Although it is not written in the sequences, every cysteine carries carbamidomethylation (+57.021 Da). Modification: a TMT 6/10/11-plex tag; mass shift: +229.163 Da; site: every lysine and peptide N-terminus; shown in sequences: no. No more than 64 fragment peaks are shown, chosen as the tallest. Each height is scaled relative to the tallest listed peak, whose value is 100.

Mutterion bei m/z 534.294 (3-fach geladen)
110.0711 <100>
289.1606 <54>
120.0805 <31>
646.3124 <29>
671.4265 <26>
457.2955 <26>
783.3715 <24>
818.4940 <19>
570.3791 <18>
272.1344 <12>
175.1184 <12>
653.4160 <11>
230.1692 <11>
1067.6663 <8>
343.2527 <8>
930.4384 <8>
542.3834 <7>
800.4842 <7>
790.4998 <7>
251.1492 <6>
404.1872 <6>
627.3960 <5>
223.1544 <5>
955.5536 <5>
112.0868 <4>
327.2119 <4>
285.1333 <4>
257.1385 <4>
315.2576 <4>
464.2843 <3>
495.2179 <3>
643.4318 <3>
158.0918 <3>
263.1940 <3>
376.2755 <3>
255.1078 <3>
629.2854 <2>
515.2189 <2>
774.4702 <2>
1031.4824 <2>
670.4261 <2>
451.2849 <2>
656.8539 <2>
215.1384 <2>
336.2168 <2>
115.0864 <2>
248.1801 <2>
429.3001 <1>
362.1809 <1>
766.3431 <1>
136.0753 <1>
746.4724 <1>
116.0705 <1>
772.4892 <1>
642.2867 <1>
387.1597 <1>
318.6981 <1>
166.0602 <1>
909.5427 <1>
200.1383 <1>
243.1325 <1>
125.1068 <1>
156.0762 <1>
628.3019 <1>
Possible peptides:
1. INLTFHLEDNR (near certain, 99%)
Modified residues: only the fixed ones
Formula: C68[13C]4H114N19[15N]O21
Theoretical neutral mass: 1599.8572 Da
Intensity explained: 90%
Observed mass: 1599.860 Da
Fragment ions:
ion	m/z
H immonium	110.0711
R-NH3 immonium	112.0868
F immonium	120.0805
y1-NH3	158.0918
y1	175.1184
internal-LT	215.1384
internal-HL-CO	223.1544
tag ion	230.1692
internal-LE	243.1325
internal-HL	251.1492
internal-FH-CO	257.1385
y2-NH3	272.1344
internal-FH	285.1333
y2	289.1606
a1	315.2576
b1	343.2527
y3-NH3	387.1597
y3	404.1872
a2	429.3001
b2	457.2955
internal-HLED	495.2179
y4-H2O	515.2189
a3	542.3834
b3	570.3791
y5-H2O	628.3019
y5-NH3	629.2854
a4	643.4318
y5	646.3124
b4-H2O	653.4160
b9(2+)	656.8539
b4	671.4265
y6-NH3	766.3431
y6	783.3715
a5	790.4998
b5-H2O	800.4842
b5	818.4940
y7	930.4384
b6	955.5536
y8	1031.4824

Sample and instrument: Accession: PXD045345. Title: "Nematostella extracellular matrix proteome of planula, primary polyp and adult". The specimen is from Nematostella vectensis. Recorded for this sample: material: decellularized mesoglea (extracellular matrix). Protein cleavage by trypsin. MS/MS acquired on Q Exactive.